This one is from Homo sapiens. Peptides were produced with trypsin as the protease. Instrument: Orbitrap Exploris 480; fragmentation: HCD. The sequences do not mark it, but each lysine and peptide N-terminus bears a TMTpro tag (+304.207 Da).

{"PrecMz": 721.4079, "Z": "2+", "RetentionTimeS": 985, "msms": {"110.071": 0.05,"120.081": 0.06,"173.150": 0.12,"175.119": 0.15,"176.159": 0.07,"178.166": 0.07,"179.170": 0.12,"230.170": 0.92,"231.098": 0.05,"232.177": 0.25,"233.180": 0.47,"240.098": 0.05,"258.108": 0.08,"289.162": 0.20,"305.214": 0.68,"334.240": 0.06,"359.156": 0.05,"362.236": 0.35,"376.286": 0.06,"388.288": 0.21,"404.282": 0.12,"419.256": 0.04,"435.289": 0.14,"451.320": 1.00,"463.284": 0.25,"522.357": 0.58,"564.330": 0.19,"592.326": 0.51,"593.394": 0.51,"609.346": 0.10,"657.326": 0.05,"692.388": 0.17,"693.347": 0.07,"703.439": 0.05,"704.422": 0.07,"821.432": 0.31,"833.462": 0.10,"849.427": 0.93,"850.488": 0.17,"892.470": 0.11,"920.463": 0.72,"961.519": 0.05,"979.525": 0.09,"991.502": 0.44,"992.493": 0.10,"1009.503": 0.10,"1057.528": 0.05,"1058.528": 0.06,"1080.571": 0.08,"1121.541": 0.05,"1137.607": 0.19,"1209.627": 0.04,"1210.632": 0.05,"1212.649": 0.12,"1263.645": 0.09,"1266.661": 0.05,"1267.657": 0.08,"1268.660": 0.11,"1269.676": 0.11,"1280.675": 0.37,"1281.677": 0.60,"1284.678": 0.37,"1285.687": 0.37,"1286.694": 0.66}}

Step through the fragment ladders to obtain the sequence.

Precursor: m/z 721.4079; charge: 2+; neutral mass: 1440.801 Da.

y series (read from the C-terminus; start 19.018, water plus a proton):
y1 451.320: +432.302 = K(+304.21)
y2 522.357: +71.037 = A
y3 593.394: +71.037 = A
y5 850.488: +257.094 = a gap (could be E + Q, in either order)
Gap between the last y ion and the whole peptide (MH+): 591.32 = a gap (could be T + W, after taking off the terminal +304.21, in either order)

b ladder, read from the N-terminal end, beginning with a proton (1.007):
b1 362.236: +361.229 = G with the terminal +304.21
b2 463.284: +101.048 = T
b3 592.326: +129.042 = E
b5 849.427: +257.101 = a gap (could be A + W, or E + Q, in either order)
b6 920.463: +71.036 = A
b7 991.502: +71.039 = A
From the last b ion to the whole peptide (MH+, less water): 432.30 = K(+304.21)

What the steps support is GTE<257.101>AAK; they leave the rest open.

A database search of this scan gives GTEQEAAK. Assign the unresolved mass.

Gap 257.101 -> QE (257.101)
Whole peptide: calculated 1440.807 Da, measured 1440.801.

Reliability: very strong
Matched peaks: 231.098 is internal TE, 240.098 is internal EQ-H2O, 258.108 is internal EQ, 305.214 is cleaved tag, 334.240 is a1, 359.156 is internal TEQ, 362.236 is b1, 435.289 is a2, 451.320 is y1, 463.284 is b2, 522.357 is y2, 564.330 is a3, 592.326 is b3, 593.394 is y3, 704.422 is y4-H2O, 821.432 is a5, 833.462 is y5-NH3, 849.427 is b5, 850.488 is y5, 892.470 is a6, 920.463 is b6, 961.519 is y6-H2O, 991.502 is b7